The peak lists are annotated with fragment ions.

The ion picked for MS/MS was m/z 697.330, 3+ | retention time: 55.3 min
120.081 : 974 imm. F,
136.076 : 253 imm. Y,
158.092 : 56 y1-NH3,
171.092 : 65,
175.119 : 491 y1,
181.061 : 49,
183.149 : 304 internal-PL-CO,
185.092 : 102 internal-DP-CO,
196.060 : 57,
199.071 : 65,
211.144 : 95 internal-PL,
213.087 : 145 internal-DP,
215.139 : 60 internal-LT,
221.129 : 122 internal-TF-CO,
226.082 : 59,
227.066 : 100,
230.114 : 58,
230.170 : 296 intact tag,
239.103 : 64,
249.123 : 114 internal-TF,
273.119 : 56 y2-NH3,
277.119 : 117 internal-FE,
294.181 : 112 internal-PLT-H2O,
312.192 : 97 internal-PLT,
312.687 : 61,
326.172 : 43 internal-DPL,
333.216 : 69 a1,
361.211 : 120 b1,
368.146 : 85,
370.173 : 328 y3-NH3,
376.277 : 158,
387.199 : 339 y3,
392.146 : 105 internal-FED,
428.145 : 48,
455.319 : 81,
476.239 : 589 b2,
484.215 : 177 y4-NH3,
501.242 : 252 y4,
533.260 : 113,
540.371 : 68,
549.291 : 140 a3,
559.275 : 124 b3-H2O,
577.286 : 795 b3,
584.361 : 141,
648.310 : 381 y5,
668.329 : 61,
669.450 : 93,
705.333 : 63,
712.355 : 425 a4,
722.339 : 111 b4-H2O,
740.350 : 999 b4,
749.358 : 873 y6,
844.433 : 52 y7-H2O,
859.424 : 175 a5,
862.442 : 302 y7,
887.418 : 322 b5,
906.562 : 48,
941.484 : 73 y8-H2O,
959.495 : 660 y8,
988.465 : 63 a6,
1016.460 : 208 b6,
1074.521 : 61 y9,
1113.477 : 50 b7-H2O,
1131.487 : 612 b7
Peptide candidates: {"(tmt)-MDTYFEDPLTFNPDR": "99%"}
Modifications: a TMT 6/10/11-plex tag on the N-terminus | Calculated monoisotopic mass: 2088.9665 Da | Intensity explained: 89% | Cleavages seen: 13 of 14 | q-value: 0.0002 | Precursor neutral mass: 2088.968 Da | Order not shown by the fragments: P13-D14

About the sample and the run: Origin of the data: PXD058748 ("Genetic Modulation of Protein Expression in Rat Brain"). The sample was taken from Rattus norvegicus. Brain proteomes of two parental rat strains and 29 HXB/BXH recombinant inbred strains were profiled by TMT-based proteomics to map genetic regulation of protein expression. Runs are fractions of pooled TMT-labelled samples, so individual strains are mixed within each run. Sample details: material: whole brain. Peptides were generated by digestion with trypsin. Acquisition details: instrument Orbitrap Fusion, fragmentation HCD.